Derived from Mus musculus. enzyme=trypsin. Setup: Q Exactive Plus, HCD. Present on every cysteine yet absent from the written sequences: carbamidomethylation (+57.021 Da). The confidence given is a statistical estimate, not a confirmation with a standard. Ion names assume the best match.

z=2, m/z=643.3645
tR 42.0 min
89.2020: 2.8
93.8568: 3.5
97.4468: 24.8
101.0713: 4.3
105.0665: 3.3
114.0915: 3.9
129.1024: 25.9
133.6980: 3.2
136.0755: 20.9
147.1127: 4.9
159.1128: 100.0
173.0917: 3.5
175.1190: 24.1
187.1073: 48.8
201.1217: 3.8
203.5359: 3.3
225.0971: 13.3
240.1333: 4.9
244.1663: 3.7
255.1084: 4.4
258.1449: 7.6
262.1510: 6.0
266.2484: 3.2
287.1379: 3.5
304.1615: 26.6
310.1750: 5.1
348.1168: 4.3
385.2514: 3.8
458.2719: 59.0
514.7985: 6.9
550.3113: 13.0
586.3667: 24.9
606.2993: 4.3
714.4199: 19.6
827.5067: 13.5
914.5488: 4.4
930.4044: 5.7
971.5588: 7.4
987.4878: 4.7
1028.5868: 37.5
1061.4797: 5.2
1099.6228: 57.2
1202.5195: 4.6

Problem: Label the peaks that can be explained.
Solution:
  175.1190 y1
  262.1510 y2
  458.2719 y4
  586.3667 y5
  714.4199 y6
  827.5067 y7
  914.5488 y8
  971.5588 y9
  1028.5868 y10
  514.7985 y10^2+
  1099.6228 y11
  550.3113 y11^2+
  187.1073 b2
  258.1449 b3
  240.1333 b3-H2O
  159.1128 a2
  201.1217 internal SL
  101.0713 immonium Q

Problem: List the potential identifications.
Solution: {"SVAGGSLQKPVSR": 0.99}

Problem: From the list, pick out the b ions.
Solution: b2 and b3.

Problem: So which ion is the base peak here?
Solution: What appears at m/z 159.1128 is a2, namely the first 2 residues (SV), charge 1+, minus CO.

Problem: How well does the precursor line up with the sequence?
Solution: By calculation the m/z is 643.3648, which means an error of -0.4 ppm.

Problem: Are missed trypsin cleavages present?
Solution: Missed sites: 0.